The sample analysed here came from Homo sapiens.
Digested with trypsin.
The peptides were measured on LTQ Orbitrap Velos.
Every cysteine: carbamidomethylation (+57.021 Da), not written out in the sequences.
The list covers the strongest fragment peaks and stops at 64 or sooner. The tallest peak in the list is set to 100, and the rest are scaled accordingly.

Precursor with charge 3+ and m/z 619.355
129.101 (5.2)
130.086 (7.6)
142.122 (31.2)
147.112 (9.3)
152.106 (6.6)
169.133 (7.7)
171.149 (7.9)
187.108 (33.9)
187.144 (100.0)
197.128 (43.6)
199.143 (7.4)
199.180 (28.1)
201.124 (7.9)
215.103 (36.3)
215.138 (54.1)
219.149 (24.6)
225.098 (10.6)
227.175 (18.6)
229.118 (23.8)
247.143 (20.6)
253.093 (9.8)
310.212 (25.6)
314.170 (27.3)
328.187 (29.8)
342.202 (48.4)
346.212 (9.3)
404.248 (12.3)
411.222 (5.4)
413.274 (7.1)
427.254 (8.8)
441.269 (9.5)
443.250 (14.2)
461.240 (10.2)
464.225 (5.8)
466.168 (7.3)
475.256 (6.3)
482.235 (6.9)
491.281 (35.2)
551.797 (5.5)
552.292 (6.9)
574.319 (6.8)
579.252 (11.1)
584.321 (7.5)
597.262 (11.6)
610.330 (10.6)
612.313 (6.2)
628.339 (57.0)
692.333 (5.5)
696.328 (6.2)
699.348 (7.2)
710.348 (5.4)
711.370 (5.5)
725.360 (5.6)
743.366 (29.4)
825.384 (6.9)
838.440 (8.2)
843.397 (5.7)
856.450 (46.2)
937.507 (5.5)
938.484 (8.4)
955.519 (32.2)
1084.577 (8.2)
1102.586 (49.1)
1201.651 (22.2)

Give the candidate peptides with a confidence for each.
{"ITLLDVVFVLDHSGSIK": 0.99}

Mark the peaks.
147.11 -> y(1), 404.25 -> y(4), 491.28 -> y(5), 628.34 -> y(6), 743.37 -> y(7), 856.45 -> y(8), 955.52 -> y(9), 1102.59 -> y(10), 551.80 -> y(10) 2+, 1201.65 -> y(11), 215.14 -> b(2), 129.10 -> y(1)-H2O, 130.09 -> y(1)-NH3, 610.33 -> y(6)-H2O, 725.36 -> y(7)-H2O, 838.44 -> y(8)-H2O, 937.51 -> y(9)-H2O, 938.48 -> y(9)-NH3, 1084.58 -> y(10)-H2O, 197.13 -> b(2)-H2O, 310.21 -> b(3)-H2O, 187.14 -> a(2), 171.15 -> int VV-CO, 187.11 -> int DV-CO, 199.14 -> int VV, 199.18 -> int LL-CO, 201.12 -> int SI, 215.10 -> int DV, 219.15 -> int VF-CO, 225.10 -> int HS, 227.18 -> int LL, 229.12 -> int LD, 247.14 -> int VF, 253.09 -> int DH, 314.17 -> int DVV, 328.19 -> int LDV, 342.20 -> int LLD, 346.21 -> int VVF, 427.25 -> int LDVV, 441.27 -> int LLDV, 443.25 -> int TLLD, 461.24 -> int DVVF, 475.26 -> int FVLD

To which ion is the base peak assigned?
m/z 187.144 is due to a(2), that is, the first 2 residues (IT), charge 1+, minus CO.